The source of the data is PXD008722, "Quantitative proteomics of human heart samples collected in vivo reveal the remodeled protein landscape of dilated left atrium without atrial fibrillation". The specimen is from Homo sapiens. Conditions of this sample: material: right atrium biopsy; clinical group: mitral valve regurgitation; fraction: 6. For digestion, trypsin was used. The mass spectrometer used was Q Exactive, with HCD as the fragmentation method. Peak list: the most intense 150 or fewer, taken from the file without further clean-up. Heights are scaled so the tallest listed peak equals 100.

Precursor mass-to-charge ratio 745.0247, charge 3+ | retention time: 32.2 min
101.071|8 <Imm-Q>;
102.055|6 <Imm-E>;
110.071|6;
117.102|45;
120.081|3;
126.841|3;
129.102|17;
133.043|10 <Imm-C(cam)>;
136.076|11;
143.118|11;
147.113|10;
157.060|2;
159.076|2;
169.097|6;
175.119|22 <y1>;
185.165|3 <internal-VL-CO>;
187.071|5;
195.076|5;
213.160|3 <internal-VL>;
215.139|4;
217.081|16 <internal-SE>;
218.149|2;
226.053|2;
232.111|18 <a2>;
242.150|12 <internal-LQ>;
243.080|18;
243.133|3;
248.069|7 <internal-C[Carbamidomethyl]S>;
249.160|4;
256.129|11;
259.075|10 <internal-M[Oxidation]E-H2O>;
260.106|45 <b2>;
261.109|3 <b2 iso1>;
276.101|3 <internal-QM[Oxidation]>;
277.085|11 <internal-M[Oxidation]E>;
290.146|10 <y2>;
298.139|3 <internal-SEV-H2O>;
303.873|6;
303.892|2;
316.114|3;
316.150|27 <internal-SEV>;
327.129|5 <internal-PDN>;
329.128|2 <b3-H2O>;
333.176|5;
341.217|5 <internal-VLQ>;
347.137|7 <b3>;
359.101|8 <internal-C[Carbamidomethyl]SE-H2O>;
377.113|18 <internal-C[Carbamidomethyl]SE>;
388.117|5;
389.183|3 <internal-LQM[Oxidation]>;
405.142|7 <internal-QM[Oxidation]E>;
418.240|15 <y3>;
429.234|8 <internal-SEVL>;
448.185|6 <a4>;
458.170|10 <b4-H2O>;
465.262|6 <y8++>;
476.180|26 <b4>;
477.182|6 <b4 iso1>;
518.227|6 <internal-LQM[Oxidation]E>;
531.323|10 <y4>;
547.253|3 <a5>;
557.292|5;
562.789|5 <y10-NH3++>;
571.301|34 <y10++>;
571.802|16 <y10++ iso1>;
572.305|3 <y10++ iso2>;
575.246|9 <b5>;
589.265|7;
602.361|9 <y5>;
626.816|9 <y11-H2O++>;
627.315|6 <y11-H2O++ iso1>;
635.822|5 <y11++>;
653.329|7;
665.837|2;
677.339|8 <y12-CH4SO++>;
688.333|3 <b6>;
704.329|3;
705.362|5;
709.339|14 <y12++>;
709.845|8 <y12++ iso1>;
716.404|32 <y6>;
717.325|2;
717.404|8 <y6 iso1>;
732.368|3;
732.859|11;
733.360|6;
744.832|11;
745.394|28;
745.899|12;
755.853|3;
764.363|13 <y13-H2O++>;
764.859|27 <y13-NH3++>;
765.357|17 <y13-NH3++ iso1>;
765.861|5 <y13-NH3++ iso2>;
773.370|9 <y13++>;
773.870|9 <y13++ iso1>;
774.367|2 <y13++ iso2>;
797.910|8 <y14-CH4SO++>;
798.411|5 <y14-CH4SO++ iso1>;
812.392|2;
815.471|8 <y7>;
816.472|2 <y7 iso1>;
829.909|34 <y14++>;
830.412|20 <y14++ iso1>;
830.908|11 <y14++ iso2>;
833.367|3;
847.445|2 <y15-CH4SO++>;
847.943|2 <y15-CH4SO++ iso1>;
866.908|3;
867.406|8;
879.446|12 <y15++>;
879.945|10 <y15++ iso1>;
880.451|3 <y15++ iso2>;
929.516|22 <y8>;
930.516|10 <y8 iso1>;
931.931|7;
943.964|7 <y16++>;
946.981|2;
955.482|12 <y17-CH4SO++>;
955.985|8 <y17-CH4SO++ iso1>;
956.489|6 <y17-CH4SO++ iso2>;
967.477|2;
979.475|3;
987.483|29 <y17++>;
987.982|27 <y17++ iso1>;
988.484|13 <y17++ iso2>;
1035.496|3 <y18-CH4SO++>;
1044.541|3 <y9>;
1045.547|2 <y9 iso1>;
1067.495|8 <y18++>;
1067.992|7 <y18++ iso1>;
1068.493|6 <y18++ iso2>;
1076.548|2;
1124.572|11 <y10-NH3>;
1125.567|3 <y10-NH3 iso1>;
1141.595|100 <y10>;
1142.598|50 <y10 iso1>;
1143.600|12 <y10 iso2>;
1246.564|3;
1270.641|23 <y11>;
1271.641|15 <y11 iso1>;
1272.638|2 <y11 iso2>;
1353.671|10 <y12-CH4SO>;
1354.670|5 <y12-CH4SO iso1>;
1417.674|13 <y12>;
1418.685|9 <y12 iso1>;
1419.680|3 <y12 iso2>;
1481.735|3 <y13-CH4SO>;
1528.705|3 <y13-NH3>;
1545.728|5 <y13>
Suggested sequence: VC[Carbamidomethyl]SEVLQM[Oxidation]EPDNVNALKDR
Probability: 0.99
Elemental formula: C91H153N27O34S2 | Calculated monoisotopic mass: 2232.0515 Da | Backbone bonds with an ion: 18 of 18 | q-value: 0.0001 | Protein's organism: Homo sapiens | Precursor neutral mass: 2232.052 Da